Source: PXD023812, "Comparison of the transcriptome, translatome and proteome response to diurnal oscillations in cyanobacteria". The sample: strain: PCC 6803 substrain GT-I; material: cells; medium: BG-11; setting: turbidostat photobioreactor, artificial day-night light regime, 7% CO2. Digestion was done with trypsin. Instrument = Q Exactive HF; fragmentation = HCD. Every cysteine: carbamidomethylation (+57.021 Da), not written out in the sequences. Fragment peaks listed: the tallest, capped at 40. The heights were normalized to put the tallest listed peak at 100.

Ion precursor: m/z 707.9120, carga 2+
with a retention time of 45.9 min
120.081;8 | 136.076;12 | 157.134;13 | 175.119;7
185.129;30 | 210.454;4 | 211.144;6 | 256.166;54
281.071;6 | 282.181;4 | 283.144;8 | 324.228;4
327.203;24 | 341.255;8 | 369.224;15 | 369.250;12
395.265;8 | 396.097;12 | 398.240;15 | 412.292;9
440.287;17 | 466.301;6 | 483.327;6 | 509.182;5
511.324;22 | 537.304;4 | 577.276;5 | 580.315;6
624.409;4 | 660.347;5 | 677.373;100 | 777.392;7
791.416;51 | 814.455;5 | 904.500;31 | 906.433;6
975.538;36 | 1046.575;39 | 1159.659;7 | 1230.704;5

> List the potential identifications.
ALALAALNPPNPPR, probability 0.99

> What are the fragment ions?
- a2, 157.134
- y1, 175.119
- b2, 185.129
- b3, 256.166
- ALAA internal, 327.203
- a4, 341.255
- y3, 369.224
- b4, 369.250
- a5, 412.292
- b5, 440.287
- a6, 483.327
- b6, 511.324
- y5, 580.315
- b7, 624.409
- y6-NH3, 660.347
- y6, 677.373
- y7, 791.416
- y8, 904.500
- y9, 975.538
- y10, 1046.575
- y11, 1159.659
- y12, 1230.704

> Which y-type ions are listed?
y1, y3, y5, y6, y7, y8, y9, y10, y11 and y12.

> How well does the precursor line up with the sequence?
With a calculated m/z of 707.9119, the error comes to +0.2 ppm.

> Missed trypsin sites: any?
No site was missed.

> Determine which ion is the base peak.
For m/z 677.373, the assignment is y6: the last 6 residues (PPNPPR), charge 1+.